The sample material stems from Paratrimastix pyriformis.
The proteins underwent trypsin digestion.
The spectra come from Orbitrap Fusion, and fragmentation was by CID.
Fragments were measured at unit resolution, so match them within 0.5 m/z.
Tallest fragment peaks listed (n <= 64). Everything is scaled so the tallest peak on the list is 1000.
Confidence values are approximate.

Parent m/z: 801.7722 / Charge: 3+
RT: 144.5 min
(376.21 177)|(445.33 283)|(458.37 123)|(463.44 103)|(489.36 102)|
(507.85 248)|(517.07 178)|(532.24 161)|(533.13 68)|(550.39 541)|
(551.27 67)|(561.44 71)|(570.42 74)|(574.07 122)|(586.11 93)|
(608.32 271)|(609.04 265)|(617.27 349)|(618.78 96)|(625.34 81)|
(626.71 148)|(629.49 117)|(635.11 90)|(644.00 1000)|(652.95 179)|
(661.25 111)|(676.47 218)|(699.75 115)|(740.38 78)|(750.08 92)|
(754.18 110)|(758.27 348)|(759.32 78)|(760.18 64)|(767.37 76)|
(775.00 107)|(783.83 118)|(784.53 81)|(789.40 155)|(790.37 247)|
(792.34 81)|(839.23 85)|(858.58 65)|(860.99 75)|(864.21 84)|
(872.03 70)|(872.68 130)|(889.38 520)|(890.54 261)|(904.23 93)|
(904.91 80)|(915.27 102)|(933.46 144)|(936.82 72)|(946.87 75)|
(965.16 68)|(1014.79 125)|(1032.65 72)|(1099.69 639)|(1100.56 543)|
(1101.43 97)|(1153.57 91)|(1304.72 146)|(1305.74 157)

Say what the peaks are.
532.24 (y4); 661.25 (y5 +E); 792.34 (y6 +M); 889.38 (y7 +P); 445.33 (y7²⁺); 1099.69 (y9 +PL); 550.39 (y9²⁺); 586.11 (y10²⁺ +A); 629.49 (y11²⁺ +S); 676.47 (b4); 789.40 (b5 +L); 933.46 (b7 +GS); 1032.65 (b8 +V); 617.27 (b10²⁺ +NS); 1304.72 (b11 +A); 652.95 (b11²⁺); 758.27 (b13²⁺ +PL); 872.03 (b15²⁺ +PM); 936.82 (b16²⁺ +E); 608.32 (b10-H2O²⁺); 644.00 (b11-H2O²⁺); 533.13 (y4 isotope); 890.54 (y7 isotope); 1100.56 (y9 isotope)

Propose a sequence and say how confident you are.
[TMT6plex]-LVYALGSVNSAPLPMEPIM[Oxidation]R
Certainty: 0.99
Other candidates: none found

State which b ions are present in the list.
b4, b5, b7, b8, b10, b11, b13, b15 and b16.

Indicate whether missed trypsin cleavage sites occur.
It has none.